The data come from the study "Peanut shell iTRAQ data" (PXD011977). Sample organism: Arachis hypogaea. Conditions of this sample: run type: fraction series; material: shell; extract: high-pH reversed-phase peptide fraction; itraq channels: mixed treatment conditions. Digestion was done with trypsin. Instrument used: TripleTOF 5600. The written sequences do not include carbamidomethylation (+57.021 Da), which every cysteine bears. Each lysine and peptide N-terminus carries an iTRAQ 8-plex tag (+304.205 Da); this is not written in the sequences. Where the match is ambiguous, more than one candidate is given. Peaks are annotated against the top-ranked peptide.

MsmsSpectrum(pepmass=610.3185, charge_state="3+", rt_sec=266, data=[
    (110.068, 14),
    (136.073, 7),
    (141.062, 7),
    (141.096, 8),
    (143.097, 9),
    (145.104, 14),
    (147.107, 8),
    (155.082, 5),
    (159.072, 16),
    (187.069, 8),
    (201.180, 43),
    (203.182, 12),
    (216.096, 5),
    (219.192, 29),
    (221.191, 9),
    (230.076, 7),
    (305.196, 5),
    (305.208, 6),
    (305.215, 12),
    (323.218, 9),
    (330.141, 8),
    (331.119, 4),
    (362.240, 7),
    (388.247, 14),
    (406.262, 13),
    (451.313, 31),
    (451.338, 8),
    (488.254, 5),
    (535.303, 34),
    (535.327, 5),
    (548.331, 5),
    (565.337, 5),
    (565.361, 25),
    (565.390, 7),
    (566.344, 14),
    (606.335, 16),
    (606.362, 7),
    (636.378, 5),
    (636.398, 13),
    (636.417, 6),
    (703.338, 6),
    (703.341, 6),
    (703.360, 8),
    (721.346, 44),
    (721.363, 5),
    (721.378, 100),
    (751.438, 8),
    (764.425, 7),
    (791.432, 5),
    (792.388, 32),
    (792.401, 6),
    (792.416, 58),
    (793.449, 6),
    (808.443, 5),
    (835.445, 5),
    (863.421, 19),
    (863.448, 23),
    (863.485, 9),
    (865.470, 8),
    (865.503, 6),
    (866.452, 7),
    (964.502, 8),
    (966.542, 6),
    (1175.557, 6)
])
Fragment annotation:
- y1, 451.313
- y2, 565.361
- y3, 636.398
- y4, 751.438
- y5, 808.443
- y6, 865.470
- b1, 406.262
- b2, 535.303
- b3, 606.335
- b4, 721.363
- b5, 792.401
- b6, 863.448
- b7, 964.502
- y2-NH3, 548.331
- y5-NH3, 791.432
- y12-H2O^2, 703.341
- b4-H2O, 703.360
- b10-H2O, 1175.557
- a6, 835.445
- int. TGG, 216.096
- int. GGN(+0.98), 230.076
- cleaved tag, 305.215
ID: TEADAATGGN(+0.98)ANK (95%)
Calculated mass: 1827.9424 Da
Share of listed intensity explained: 30%
Bond coverage: 12 of 12
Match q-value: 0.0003
Species: Arachis hypogaea
Order taken from the database: none